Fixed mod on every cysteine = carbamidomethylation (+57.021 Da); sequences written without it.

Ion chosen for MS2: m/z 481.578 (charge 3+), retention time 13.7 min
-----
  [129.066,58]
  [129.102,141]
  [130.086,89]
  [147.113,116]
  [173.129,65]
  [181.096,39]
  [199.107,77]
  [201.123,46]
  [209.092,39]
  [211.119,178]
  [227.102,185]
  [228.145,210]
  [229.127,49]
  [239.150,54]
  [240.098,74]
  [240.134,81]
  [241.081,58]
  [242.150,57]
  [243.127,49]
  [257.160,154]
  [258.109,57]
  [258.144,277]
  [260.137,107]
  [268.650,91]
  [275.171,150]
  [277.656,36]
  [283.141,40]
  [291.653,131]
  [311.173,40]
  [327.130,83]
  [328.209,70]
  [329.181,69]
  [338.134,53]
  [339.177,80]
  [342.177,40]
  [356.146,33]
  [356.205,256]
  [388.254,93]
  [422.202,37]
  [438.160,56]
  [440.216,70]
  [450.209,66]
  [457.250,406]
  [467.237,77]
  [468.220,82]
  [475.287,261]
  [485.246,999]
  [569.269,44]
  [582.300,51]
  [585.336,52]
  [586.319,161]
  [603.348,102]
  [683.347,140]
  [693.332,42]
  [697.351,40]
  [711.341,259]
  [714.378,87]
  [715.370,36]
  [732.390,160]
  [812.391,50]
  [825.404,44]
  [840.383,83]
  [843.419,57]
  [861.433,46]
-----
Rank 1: ARQEPEEQSLQK
Estimated confidence: 0.99
Mods: none
Formula: C59H99N19O23
Theoretical neutral mass: 1441.7161 Da
Explained intensity: 84%
Bonds covered: 10 of 11
Fragment annotation:
129.102: y1-H2O
130.086: y1-NH3
147.113: y1
173.129: internal SL-CO
199.107: internal EP-CO
201.123: internal SL
209.092: internal EP-H2O
211.119: b2-NH3
227.102: internal EP
228.145: b2
240.098: internal QE-H2O
242.150: internal LQ
243.127: b4(2+)
257.160: y2-H2O
258.109: internal QE
258.144: y2-NH3
275.171: y2
283.141: b5-NH3(2+)
291.653: b5(2+)
311.173: internal QSL-H2O
328.209: a3
329.181: internal QSL
338.134: internal EPE-H2O
339.177: b3-NH3
356.146: internal EPE
356.205: b3
388.254: y3
457.250: a4
467.237: b4-H2O
468.220: b4-NH3
475.287: y4
485.246: b4
582.300: b5
585.336: y5-H2O
586.319: y5-NH3
603.348: y5
683.347: a6
693.332: b6-H2O
711.341: b6
714.378: y6-H2O
732.390: y6
812.391: a7
840.383: b7
843.419: y7-H2O
861.433: y7

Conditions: The sample: run type: standard. Peptide fragmentation: HCD. Source: synthetic peptides.